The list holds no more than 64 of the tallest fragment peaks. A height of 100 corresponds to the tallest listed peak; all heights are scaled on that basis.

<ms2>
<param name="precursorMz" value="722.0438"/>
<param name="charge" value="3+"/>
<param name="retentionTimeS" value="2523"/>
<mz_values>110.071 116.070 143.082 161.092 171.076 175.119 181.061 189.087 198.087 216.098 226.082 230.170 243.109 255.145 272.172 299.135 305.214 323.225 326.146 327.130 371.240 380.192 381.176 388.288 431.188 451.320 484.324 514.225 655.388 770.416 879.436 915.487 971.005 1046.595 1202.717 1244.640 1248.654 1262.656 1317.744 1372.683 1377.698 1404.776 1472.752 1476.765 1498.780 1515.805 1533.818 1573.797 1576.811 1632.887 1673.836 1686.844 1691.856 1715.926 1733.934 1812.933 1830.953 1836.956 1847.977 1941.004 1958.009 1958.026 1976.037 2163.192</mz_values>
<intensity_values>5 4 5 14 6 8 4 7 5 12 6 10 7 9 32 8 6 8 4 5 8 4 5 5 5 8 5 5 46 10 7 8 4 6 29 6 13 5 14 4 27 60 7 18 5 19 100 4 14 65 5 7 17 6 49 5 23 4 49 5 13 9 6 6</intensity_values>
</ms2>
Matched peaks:
- 175.119: y1
- 272.172: y2
- 371.240: y3
- 484.324: y4
- 655.388: y6
- 770.416: y7
- 1202.717: y8
- 1317.744: y9
- 1404.776: y10
- 1533.818: y11
- 1632.887: y12
- 1733.934: y13
- 1847.977: y14
- 1976.037: y15
- 189.087: b2
- 431.188: b4
- 255.145: y2-NH3
- 1515.805: y11-H2O
- 1715.926: y13-H2O
- 1830.953: y14-NH3
- 915.487: y14-H2O++
- 1958.026: y15-H2O
- 171.076: b2-H2O
- 299.135: b3-H2O
- 514.225: b5-H2O
- 161.092: a2
- 198.087: internal SQ-H2O
- 216.098: internal SQ
- 243.109: internal QN
- 305.214: whole tag
Putative IDs: {"TSQNTVESDK[TMTpro]DGNLVPR": 0.99}
Modified residues: a TMTpro tag on K10
Chemical formula: C83[13C]7H151N25[15N]2O34
Bonds covered: 14 of 16
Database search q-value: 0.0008
Precursor neutral mass: 2163.110 Da

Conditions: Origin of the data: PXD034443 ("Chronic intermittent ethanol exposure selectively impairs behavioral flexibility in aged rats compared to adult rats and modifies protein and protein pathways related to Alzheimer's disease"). organism=Rattus norvegicus. The sample: material: hippocampus; time: young adult (8 weeks old at start); tmt mix: ethanol gavage and water gavage rats; fraction: 9. Digestion of the proteins employed trypsin. MS instrument: Q Exactive HF.